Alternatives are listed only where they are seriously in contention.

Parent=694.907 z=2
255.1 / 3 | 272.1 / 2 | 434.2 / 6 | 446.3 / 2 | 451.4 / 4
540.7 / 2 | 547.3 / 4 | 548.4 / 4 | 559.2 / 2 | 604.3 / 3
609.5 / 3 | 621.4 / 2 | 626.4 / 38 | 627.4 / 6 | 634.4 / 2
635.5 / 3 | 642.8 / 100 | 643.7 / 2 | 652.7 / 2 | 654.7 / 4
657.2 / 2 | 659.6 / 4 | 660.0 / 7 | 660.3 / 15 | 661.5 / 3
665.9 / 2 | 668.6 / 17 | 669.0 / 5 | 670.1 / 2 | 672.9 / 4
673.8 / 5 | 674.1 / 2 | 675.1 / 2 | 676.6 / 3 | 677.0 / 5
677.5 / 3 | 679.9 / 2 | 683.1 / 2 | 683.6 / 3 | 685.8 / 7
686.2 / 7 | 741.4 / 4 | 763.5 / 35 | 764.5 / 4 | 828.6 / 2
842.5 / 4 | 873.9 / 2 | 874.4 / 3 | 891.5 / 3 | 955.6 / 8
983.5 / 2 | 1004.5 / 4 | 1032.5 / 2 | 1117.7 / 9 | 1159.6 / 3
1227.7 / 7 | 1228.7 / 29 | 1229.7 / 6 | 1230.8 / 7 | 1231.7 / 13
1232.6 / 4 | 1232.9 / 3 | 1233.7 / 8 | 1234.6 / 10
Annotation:
* 272.1 = y2
* 626.4 = y5
* 741.4 = y6
* 842.5 = y7
* 955.6 = y8
* 434.2 = b1
* 547.3 = b2
* 763.5 = b4
* 891.5 = b5
* 1004.5 = b6
* 1117.7 = b7
* 255.1 = y2-NH3
* 609.5 = y5-NH3
* 874.4 = b5-NH3
* 627.4 = y5 13C
* 764.5 = b4 13C
Top hit: (tmtpro)-EITDQLLPR
Confidence: 0.99
Modified residues: a TMTpro tag on the N-terminus | Formula: C55[13C]7H106N14[15N]2O19 | Monoisotopic mass: 1387.7996 Da | Explained intensity: 29% | Bond coverage: 7 of 8 | Protein: Putative solute binding transport lipoprotein (KY5_1078c, A0A291Q3M4) | Observed mass: 1387.799 Da

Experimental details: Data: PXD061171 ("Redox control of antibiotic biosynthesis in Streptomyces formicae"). The biological source of the sample is Streptomyces formicae. The sample: material: whole-cell biomass; medium: SFM agar; time: 5 days growth. Proteins were cut into peptides with trypsin. Measured on Orbitrap Eclipse (CID). Fragments were measured at unit resolution, so match them within 0.5 m/z.